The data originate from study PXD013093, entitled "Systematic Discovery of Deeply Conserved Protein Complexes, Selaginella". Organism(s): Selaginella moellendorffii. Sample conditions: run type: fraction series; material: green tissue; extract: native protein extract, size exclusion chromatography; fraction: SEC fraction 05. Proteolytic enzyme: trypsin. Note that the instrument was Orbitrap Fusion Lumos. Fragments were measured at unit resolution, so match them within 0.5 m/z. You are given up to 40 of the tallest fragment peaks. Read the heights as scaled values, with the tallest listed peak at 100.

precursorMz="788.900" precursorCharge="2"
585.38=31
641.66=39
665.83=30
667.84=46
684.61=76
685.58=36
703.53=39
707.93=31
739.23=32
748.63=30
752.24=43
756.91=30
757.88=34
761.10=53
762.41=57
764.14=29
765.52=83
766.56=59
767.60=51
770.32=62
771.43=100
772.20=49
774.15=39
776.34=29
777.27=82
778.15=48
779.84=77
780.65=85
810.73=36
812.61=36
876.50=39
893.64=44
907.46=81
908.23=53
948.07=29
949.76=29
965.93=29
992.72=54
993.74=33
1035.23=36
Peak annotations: 765.52 y7, 893.64 y8 +Q, 992.72 y9 +V, 585.38 b6, 684.61 b7 +V, 812.61 b8 +Q, 748.63 y7-NH3, 779.84 p-H2O²⁺, 685.58 b7+i, 993.74 y9+i
Best hit: DPSTALVQGLDVM[+15.9949]SK 0.90
PTMs: oxidation on M13
Theoretical neutral mass: 1575.7814 Da
Bond coverage: 3 of 14
Observed mass: 1575.785 Da